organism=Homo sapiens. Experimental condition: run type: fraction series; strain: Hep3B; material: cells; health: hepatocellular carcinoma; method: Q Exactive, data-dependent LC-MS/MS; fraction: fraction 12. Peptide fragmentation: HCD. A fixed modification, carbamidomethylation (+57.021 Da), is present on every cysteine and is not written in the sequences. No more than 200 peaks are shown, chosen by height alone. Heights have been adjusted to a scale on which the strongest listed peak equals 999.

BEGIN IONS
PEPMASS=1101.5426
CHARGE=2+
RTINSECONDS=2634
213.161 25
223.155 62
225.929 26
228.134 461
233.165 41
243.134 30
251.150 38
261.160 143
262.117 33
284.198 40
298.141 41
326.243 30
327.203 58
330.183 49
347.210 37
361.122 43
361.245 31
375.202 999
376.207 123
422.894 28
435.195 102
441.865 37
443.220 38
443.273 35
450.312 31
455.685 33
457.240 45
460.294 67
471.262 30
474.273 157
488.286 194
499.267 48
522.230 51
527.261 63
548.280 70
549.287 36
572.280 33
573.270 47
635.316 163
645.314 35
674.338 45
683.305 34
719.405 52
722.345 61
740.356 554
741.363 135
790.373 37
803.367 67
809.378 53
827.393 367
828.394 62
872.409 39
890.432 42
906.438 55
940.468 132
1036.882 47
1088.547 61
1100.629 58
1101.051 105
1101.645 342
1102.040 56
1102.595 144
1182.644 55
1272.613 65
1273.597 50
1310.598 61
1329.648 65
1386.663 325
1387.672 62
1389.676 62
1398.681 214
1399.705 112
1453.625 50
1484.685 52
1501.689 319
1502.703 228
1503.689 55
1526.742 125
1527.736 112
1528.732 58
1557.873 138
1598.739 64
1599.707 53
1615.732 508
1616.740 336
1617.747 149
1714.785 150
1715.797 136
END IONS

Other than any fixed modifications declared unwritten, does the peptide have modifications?
Yes, the following: deamidation on N7.

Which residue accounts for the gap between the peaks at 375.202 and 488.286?
The peaks are 113.084 apart, matching leucine or isoleucine (L/I) with residue mass 113.084.

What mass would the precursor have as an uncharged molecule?
It comes to 2201.071 Da, via (m/z − 1.00728) × 2.

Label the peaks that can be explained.
internal LV (213.161), internal HI-CO (223.155), b2+ (228.134), internal FL-CO (233.165), internal HI (251.150), internal FL (261.160), internal NF (262.117), internal PAE (298.141), internal LVN (327.203), a3+ (347.210), b3+ (375.202), b3+ iso1 (376.207), internal PAEH (435.195), y4+ (443.220), a4+ (460.294), b4-NH3+ (471.262), internal NFLV (474.273), b4+ (488.286), internal PAEHI (548.280), internal PAEHI iso1 (549.287), internal PAEHIS (635.316), y7-H2O+ (722.345), y7+ (740.356), y7+ iso1 (741.363), y8-H2O+ (809.378), y8+ (827.393), y8+ iso1 (828.394), y9+ (940.468), y12+ (1272.613), y13+ (1329.648), y14+ (1386.663), y14+ iso1 (1387.672), y15+ (1501.689), y15+ iso1 (1502.703), y16+ (1615.732), y16+ iso1 (1616.740), y16+ iso2 (1617.747), y17+ (1714.785), y17+ iso1 (1715.797)

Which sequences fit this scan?
INFLVNN(+0.98)GGGQFLSPAEHISS [very strong]

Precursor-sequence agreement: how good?
Referenced to the computed m/z of 1101.5449, the error is -2.1 ppm.